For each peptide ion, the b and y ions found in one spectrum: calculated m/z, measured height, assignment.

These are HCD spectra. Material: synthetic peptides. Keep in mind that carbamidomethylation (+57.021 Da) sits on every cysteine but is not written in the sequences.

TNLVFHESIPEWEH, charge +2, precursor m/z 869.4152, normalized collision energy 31
[156.077:100] <y1>; [216.098:49] <b2>; [285.119:19] <y2>;
[329.182:58] <b3>; [428.250:19] <b4>; [471.199:19] <y3>;
[582.259:18] <y9++>; [697.294:88] <y5>; [712.378:14] <b6>;
[810.378:6] <y6>; [841.420:20] <b7>; [897.410:9] <y7>;
[928.452:19] <b8>; [1026.453:16] <y8>; [1041.536:24] <b9>;
[1163.512:20] <y9>; [1267.632:12] <b11>; [1310.580:21] <y10>

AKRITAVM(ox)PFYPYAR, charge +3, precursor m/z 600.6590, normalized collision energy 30
[175.119:6] <y1>; [200.139:1] <b2>; [246.156:1] <y2>;
[253.640:6] <y4++>; [321.208:1] <b6++>; [335.171:2] <y5++>;
[356.240:2] <b3>; [370.742:13] <b7++>; [409.219:2] <y3>;
[444.260:25] <b8++>; [457.232:19] <y7++>; [469.325:1] <b4>;
[492.787:6] <b9++>; [506.272:51] <y4>; [530.750:4] <y8++>;
[566.321:9] <b10++>; [570.372:2] <b5>; [641.409:9] <b6>;
[647.852:2] <b11++>; [669.336:40] <y5>; [740.478:25] <b7>;
[800.919:1] <y13++>; [816.404:12] <y6>; [887.513:21] <b8>;
[913.457:100] <y7>; [1060.492:2] <y8>; [1131.634:1] <b10>;
[1294.698:1] <b11>

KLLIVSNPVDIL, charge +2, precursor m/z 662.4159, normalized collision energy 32
[132.102:7] <y1>; [242.186:2] <b2>; [245.186:20] <y2>;
[355.270:8] <b3>; [360.213:1] <y3>; [384.753:3] <b7++>;
[433.279:8] <b8++>; [468.354:28] <b4>; [482.813:1] <b9++>;
[540.327:3] <b10++>; [556.334:9] <y5>; [567.423:31] <b5>;
[654.455:10] <b6>; [768.498:82] <b7>; [865.551:4] <b8>;
[964.619:17] <b9>; [1079.646:100] <b10>; [1192.730:6] <b11>